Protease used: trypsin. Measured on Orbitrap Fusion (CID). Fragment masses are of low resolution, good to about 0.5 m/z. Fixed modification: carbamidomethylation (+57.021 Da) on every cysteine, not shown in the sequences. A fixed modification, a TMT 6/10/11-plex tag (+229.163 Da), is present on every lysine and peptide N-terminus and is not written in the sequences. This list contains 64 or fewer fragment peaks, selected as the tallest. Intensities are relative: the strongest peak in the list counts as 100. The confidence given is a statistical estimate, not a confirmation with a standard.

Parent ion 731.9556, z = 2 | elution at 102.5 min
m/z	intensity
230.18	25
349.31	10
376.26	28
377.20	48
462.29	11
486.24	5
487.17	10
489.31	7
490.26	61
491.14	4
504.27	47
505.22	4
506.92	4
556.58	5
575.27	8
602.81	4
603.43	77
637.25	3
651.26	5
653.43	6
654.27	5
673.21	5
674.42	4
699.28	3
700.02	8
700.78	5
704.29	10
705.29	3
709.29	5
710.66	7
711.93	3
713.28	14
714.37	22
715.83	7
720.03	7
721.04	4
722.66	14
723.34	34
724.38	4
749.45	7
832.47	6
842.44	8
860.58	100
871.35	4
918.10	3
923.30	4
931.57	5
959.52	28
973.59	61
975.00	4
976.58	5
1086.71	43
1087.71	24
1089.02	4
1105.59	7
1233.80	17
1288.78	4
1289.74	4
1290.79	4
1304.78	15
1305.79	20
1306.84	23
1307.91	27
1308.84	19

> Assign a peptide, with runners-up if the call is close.
FIIEQVQK, probability 99%

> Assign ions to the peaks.
a1+ (349.31); y1+ (376.26); b1+ (377.20); a2+ (462.29); y2-H2O+ (486.24); y6++ or y2-NH3+ (487.17); b2+ (490.26); b2+ isotope (491.14); y2+ (504.27); y2+ isotope (505.22); a3+ (575.27); y3+ or b3+ (603.43); b4-H2O+ or y4-NH3+ (714.37); parent-H2O++ (723.34); a5+ (832.47); y5+ (860.58); a6+ (931.57); b6+ (959.52); y6+ (973.59); y7+ (1086.71)

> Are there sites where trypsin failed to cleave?
Count: 0.

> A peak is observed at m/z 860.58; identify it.
The peak at m/z 860.58 is assigned to y5+, which represents the last 5 residues (EQVQK), charge 1+.

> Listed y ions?
y1, y2, y5, y6 and y7.